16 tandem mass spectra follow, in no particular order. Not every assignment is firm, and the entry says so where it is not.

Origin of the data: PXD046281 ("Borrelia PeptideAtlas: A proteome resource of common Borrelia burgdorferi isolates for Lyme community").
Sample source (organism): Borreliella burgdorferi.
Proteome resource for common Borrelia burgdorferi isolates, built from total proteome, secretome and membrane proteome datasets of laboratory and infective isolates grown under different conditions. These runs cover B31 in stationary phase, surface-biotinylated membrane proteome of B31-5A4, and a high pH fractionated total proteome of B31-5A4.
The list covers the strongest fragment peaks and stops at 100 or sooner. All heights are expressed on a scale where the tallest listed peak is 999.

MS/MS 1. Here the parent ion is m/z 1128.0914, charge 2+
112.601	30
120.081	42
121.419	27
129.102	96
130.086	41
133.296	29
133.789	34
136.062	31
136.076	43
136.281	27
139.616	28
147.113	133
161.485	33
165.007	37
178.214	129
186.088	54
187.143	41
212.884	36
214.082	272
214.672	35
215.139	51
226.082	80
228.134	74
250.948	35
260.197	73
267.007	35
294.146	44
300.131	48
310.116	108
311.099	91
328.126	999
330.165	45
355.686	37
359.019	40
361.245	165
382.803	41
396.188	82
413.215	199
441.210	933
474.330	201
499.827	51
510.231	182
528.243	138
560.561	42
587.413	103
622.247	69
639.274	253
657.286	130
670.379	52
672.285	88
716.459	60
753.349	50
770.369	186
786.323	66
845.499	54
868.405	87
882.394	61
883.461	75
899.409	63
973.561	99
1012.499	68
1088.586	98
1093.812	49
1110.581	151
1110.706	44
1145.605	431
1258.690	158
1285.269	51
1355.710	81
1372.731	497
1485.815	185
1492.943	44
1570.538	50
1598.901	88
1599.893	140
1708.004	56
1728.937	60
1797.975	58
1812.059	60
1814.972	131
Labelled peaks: no ion series assigned
Plausible peptides: unassigned

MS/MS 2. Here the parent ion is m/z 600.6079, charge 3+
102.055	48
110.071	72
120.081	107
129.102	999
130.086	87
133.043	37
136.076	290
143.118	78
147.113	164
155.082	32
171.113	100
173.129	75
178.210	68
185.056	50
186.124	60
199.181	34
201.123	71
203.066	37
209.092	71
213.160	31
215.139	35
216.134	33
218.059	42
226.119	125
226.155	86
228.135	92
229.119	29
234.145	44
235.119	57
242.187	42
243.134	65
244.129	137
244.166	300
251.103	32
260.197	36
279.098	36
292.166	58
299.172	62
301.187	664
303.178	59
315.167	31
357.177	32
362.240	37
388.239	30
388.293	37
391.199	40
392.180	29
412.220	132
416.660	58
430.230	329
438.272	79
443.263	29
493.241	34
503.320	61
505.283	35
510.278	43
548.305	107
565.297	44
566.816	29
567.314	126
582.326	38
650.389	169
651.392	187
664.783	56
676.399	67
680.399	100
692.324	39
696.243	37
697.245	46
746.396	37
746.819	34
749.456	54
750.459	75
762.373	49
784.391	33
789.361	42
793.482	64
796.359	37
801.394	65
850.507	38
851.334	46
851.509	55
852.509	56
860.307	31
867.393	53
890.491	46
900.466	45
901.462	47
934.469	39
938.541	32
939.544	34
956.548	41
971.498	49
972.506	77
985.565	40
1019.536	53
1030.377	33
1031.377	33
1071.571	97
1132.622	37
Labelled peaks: no ion series assigned
Plausible peptides: unknown

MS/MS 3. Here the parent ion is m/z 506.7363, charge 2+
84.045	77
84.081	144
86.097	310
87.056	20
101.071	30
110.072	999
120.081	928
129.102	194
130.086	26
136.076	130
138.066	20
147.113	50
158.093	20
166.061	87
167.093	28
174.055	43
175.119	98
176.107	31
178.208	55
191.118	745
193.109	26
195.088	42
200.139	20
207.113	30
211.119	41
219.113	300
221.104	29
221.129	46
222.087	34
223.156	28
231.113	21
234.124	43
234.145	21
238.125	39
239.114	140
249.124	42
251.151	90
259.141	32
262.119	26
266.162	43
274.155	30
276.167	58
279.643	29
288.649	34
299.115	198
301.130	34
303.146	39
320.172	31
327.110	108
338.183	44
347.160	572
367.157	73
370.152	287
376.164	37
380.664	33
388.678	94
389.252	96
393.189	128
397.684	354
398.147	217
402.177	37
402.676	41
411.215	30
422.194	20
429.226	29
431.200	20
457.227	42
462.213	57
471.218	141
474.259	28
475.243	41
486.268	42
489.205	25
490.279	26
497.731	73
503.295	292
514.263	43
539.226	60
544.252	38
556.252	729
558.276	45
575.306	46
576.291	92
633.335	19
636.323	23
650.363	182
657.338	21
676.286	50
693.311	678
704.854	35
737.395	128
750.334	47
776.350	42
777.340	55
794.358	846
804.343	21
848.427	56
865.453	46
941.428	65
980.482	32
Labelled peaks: 147.113 (y1), 693.311 (y5), 347.160 (y5^2), 794.358 (y6), 397.684 (y6^2), 941.428 (y7), 471.218 (y7^2), 219.113 (b2), 129.102 (y1-18), 130.086 (y1-17), 676.286 (y5-17), 776.350 (y6-18), 777.340 (y6-17), 388.678 (y6-18^2), 462.213 (y7-18^2), 191.118 (a2), 497.731 (parent-18^2), 221.129 (int. FT-28), 231.113 (int. FT-18), 249.124 (int. FT), 84.081 (immonium K-17), 120.081 (immonium F), 136.076 (immonium Y)
Plausible peptides:
* AFTY[Phospho]VGFK (very likely, 95%)
Precursor mass error: +11.2 ppm; Cleavages seen: 4 of 7

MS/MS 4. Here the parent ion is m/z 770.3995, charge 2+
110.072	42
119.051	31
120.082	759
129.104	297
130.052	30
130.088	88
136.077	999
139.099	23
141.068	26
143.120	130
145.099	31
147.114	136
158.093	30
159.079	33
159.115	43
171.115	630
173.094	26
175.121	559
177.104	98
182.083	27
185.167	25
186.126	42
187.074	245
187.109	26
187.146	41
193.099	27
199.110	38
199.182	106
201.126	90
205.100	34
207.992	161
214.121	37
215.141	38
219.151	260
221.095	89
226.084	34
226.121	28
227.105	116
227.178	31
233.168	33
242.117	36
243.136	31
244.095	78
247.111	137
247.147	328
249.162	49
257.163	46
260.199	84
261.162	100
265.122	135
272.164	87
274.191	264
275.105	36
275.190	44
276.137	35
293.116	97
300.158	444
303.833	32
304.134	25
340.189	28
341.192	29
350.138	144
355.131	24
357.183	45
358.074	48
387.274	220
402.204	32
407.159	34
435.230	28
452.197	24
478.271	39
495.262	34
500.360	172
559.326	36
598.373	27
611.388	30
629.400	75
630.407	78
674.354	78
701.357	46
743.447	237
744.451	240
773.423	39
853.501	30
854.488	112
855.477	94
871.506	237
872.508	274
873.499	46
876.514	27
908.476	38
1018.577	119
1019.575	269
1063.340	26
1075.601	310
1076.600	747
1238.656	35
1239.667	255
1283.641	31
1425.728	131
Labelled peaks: 175.121 (y1), 274.191 (y2), 387.274 (y3), 500.360 (y4), 629.400 (y5), 187.074 (b2), 300.158 (b3), 158.093 (y1-17), 257.163 (y2-17), 611.388 (y5-18), 159.079 (a2), 272.164 (a3), 275.190 (y2 13C)
Plausible peptides:
* [Acetyl]-GSISGAT[Phospho]SKEIIVR (toss-up, 45%)
* [Acetyl]-GSISGATS[Phospho]KEIIVR (toss-up, 40%)
* [Acetyl]-GSIS[Phospho]GATSKEIIVR (long shot, 15%)

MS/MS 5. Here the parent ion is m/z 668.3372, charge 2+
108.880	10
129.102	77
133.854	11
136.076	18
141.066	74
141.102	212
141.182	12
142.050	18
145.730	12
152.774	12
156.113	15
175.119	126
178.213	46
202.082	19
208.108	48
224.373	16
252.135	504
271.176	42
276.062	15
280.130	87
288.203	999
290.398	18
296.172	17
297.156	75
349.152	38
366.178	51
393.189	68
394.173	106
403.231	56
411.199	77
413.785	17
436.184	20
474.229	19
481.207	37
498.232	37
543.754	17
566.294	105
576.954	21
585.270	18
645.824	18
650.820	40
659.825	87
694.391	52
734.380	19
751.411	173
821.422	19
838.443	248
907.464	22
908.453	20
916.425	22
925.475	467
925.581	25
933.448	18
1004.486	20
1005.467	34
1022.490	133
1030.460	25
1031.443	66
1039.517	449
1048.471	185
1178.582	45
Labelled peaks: no ion series assigned
Plausible peptides: no peptide assigned

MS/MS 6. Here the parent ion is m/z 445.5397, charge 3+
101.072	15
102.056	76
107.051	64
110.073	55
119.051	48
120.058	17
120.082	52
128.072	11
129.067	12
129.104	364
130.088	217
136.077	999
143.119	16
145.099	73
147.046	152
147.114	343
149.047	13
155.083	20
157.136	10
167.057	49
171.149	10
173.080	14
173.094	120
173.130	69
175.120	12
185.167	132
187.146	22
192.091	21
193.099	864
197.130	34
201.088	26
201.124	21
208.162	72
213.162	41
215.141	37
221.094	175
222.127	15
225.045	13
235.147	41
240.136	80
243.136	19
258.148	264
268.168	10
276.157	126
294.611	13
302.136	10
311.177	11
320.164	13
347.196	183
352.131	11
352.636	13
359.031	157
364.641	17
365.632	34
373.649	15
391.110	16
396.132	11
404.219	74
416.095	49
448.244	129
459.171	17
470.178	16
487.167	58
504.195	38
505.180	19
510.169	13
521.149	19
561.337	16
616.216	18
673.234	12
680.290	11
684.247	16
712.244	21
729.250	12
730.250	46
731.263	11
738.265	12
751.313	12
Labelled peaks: 147.114 (y1), 276.157 (y2), 258.148 (b2), 616.216 (b4), 730.250 (b5), 365.632 (b5^2), 129.104 (y1-18), 130.088 (y1-17), 240.136 (b2-18), 712.244 (b5-18), 102.056 (immonium E), 136.077 (immonium Y), 731.263 (b5 13C)
Plausible peptides:
* KEY[Phospho]DNNLVEK via the M+3 peak (very likely, 95%)
Cleavages seen: 5 of 9

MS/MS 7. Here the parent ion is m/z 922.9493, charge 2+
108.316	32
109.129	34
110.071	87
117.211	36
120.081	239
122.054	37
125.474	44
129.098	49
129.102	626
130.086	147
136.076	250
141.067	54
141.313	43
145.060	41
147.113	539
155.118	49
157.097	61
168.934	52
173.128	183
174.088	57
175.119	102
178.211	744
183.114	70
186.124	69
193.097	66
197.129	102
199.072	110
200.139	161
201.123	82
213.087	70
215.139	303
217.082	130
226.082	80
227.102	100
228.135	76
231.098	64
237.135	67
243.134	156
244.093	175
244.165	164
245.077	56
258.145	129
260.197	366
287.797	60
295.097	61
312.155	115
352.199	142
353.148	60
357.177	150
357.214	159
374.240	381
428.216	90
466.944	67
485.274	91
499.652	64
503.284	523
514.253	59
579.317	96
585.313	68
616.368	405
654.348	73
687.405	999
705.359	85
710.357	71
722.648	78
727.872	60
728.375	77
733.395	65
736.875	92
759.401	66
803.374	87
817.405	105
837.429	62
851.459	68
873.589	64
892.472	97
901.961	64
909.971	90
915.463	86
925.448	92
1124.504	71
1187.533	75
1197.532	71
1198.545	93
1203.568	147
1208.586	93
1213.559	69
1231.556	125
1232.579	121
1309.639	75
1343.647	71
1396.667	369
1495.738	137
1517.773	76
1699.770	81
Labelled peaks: no ion series assigned
Plausible peptides: unidentified

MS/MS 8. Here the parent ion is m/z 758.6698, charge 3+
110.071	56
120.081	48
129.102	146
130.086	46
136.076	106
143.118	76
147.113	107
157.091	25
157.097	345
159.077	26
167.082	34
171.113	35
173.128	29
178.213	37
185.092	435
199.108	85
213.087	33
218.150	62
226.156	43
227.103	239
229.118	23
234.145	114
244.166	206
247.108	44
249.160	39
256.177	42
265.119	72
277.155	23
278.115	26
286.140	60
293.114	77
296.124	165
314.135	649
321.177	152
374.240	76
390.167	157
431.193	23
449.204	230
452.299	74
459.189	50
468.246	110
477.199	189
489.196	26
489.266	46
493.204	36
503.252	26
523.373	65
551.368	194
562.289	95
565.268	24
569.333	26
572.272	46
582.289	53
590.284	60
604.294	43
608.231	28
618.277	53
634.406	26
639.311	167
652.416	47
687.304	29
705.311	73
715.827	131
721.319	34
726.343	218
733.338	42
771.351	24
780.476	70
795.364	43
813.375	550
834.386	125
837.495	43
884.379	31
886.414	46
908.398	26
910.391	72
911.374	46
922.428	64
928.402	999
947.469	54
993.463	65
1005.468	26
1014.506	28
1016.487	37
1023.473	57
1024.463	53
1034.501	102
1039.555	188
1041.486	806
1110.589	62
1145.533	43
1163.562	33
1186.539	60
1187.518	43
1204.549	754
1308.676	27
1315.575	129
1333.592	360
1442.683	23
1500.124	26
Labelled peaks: 147.113 (y1), 234.145 (y2), 321.177 (y3), 468.246 (y4), 582.289 (y5), 639.311 (y6), 726.343 (y7), 813.375 (y8), 928.402 (y9), 1041.486 (y10), 129.102 (y1-18), 130.086 (y1-17), 565.268 (y5-17), 795.364 (y8-18), 910.391 (y9-18), 911.374 (y9-17), 1023.473 (y10-18), 1024.463 (y10-17), 226.156 (b4-18^2), 120.081 (immonium F), 136.076 (immonium Y)
Plausible peptides:
* KNLLKS[Phospho]PEY[Phospho]LDSSGNFSSK (near certain, 99%)
Precursor mass error: -6.3 ppm; Cleavages seen: 10 of 18

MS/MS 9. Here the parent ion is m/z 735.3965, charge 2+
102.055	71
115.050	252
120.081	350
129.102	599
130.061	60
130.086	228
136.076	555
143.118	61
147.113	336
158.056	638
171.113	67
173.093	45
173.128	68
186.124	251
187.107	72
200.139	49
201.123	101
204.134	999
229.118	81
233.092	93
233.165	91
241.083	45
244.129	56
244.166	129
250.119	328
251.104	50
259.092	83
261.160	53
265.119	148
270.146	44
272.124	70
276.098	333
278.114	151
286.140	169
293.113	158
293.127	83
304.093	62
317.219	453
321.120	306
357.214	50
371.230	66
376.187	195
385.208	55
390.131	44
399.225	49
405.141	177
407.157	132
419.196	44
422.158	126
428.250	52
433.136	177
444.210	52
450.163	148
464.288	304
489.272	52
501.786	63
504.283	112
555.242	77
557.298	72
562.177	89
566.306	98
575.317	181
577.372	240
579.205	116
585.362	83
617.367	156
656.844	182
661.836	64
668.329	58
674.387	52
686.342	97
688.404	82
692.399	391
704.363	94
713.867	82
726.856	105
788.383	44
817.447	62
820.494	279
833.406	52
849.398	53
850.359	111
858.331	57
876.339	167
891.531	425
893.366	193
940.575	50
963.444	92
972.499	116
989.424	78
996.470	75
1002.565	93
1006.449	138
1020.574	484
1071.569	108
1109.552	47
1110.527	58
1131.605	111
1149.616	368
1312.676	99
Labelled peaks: 147.113 (y1), 204.134 (y2), 317.219 (y3), 464.288 (y4), 577.372 (y5), 557.298 (y9^2), 129.102 (y1-18), 130.086 (y1-17), 186.124 (y2-18), 187.107 (y2-17), 688.404 (y6-18), 102.055 (immonium E), 120.081 (immonium F)
Plausible peptides:
* NNKLLT[Phospho]EIFIGK (near certain, 99%)
Precursor mass error: +6.4 ppm; Cleavages seen: 6 of 11

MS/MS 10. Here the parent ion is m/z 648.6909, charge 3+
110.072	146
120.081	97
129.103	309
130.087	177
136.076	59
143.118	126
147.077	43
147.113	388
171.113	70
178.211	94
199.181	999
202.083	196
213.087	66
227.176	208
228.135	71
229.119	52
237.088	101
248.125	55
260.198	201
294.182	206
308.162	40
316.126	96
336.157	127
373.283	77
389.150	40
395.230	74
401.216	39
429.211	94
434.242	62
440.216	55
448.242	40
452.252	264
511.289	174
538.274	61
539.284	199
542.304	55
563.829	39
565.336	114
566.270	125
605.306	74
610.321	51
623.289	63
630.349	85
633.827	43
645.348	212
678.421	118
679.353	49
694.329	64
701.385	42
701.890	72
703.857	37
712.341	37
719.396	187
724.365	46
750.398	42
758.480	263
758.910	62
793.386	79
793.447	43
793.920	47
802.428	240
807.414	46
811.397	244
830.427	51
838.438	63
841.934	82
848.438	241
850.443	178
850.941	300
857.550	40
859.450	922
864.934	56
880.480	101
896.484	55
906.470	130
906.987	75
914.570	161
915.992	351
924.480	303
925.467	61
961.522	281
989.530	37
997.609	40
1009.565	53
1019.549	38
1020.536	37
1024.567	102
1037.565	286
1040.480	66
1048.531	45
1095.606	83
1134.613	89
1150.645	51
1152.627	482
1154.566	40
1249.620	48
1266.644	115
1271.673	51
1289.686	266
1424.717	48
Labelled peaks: no ion series assigned
Plausible peptides: not identified

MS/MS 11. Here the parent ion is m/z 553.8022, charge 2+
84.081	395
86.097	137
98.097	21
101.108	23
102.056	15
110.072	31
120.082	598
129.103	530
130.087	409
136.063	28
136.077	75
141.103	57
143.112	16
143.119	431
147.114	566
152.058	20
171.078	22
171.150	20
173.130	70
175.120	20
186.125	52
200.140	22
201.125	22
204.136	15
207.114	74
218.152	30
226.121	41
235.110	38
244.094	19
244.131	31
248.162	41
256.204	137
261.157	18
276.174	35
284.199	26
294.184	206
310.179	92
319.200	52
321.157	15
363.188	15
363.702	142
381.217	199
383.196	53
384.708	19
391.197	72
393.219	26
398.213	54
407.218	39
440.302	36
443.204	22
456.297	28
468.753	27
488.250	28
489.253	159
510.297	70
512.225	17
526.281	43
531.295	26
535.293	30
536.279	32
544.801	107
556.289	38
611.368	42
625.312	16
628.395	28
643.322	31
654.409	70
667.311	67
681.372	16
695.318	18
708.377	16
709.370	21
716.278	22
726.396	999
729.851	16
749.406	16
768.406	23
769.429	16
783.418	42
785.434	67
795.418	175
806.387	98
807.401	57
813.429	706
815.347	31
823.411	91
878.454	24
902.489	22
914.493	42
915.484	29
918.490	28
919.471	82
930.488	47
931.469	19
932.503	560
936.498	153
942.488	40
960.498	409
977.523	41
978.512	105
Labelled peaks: no ion series assigned
Plausible peptides: no reliable match

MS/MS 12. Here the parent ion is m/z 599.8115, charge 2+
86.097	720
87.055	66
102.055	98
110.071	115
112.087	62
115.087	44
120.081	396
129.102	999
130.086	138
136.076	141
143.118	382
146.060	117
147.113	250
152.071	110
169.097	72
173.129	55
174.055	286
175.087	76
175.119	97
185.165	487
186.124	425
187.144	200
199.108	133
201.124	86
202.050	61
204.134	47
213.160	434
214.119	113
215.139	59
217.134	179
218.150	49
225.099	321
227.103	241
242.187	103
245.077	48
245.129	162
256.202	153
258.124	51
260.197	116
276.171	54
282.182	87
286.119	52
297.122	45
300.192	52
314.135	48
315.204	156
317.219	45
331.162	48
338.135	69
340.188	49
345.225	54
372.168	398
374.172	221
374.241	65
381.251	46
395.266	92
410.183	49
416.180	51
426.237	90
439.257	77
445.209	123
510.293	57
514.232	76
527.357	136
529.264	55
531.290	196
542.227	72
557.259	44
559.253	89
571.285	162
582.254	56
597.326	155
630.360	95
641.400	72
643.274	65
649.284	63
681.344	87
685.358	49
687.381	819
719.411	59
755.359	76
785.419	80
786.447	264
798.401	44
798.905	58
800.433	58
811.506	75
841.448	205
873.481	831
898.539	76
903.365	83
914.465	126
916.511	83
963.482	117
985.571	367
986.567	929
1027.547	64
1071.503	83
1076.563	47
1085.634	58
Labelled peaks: no ion series assigned
Plausible peptides: no peptide assigned

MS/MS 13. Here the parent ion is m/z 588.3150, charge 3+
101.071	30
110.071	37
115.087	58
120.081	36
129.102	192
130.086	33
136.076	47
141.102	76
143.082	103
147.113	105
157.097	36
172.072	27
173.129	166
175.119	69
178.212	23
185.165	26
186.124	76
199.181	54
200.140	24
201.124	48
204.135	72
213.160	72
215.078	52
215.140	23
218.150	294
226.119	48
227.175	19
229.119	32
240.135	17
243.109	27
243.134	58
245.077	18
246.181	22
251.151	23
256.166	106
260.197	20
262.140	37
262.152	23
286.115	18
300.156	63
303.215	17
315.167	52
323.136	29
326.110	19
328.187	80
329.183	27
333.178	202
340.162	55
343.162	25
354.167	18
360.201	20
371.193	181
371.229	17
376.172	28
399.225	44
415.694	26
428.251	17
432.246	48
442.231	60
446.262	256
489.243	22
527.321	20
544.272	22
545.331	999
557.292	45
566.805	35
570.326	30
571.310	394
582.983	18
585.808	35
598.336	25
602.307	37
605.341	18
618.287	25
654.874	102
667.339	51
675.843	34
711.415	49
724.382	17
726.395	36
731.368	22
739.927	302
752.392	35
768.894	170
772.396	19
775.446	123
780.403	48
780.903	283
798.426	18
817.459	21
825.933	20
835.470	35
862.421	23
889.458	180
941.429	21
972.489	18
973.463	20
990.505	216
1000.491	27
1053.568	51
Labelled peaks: no ion series assigned
Plausible peptides: unknown

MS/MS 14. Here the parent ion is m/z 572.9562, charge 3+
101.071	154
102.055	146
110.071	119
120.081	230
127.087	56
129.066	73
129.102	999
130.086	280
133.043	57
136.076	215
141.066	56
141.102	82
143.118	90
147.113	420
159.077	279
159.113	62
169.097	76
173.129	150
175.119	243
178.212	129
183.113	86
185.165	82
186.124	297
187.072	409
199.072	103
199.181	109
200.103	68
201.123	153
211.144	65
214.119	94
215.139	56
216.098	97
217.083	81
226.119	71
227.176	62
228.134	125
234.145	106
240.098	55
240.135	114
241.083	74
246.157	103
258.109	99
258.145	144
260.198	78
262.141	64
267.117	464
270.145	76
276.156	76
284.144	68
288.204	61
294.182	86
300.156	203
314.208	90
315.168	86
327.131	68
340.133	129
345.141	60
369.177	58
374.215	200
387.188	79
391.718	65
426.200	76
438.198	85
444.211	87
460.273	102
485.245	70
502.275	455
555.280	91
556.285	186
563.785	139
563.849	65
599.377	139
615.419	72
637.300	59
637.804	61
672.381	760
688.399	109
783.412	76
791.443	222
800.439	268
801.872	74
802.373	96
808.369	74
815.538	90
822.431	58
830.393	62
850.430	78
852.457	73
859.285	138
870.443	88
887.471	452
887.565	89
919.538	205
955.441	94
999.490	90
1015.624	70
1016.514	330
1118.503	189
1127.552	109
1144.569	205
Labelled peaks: no ion series assigned
Plausible peptides: unknown

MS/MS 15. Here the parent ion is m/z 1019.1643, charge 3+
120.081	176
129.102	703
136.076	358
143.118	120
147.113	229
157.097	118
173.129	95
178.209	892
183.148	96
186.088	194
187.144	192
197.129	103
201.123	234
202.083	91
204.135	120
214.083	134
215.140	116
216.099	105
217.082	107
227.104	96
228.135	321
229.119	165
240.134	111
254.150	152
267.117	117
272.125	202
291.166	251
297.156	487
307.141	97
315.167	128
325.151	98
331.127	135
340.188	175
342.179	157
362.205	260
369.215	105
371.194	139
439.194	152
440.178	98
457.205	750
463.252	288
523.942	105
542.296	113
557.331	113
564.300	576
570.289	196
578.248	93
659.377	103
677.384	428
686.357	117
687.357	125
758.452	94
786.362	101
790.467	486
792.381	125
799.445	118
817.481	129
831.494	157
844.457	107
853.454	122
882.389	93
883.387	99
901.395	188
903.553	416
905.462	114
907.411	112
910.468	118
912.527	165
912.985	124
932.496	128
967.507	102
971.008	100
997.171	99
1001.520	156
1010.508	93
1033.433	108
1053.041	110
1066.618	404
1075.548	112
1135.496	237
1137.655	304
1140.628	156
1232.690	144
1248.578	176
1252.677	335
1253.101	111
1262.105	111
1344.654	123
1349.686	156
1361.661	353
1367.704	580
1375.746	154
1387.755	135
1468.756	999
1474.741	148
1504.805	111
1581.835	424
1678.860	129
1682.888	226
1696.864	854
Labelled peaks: 147.113 (y1), 204.135 (y2), 291.166 (y3), 362.205 (y4), 463.252 (y5), 564.300 (y6), 677.384 (y7), 790.467 (y8), 903.553 (y9), 1066.618 (y10), 1137.655 (y11), 1252.677 (y12), 1367.704 (y13), 1468.756 (y14), 1581.835 (y15), 1696.864 (y16), 912.985 (y17^2), 129.102 (y1-18), 659.377 (y7-18), 1349.686 (y13-18), 1678.860 (y16-18), 216.099 (int. ASG), 136.076 (immonium Y)
Plausible peptides:
* [Acetyl]-EEILT[Phospho]IKNS[Phospho]KDLTDDAYLLLTTASGK via the M+1 peak (likely, 70%)
* [Acetyl]-EEILT[Phospho]IKN[Deamidated]S[Phospho]KDLTDDAYLLLTTASGK (long shot, 10%)
* EEILT[Phospho]IK[Acetyl]NS[Phospho]KDLTDDAYLLLTTASGK via the M+1 peak (long shot, 10%)

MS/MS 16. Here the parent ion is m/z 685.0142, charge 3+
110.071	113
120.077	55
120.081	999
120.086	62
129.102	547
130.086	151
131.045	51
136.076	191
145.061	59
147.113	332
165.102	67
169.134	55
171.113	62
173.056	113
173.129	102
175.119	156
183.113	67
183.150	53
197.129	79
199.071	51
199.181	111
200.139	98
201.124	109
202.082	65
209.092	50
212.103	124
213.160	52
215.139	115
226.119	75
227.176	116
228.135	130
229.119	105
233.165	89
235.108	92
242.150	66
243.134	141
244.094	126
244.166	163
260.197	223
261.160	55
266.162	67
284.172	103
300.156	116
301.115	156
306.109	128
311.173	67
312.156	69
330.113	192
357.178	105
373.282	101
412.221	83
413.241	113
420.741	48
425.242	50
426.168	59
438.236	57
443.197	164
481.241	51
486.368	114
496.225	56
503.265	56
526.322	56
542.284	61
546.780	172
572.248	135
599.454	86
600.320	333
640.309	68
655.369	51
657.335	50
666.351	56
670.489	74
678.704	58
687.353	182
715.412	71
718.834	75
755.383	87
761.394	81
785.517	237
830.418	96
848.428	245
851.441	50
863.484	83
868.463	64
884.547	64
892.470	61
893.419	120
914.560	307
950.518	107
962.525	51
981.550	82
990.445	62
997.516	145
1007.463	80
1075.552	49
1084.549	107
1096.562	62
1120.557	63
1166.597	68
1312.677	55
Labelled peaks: 147.113 (y1), 260.197 (y2), 373.282 (y3), 486.368 (y4), 670.489 (y6), 785.517 (y7), 914.560 (y8), 666.351 (y11^2), 129.102 (y1-18), 130.086 (y1-17), 300.156 (int. DIA), 413.241 (int. DIAL), 110.071 (immonium H), 120.081 (immonium F)
Plausible peptides:
* [Acetyl]-QIGFFSHS[Phospho]IEDIALILK (very likely, 85%)
* [Acetyl]-QIGFFS[Phospho]HSIEDIALILK (long shot, 10%)
Precursor mass error: -6.1 ppm; Cleavages seen: 8 of 16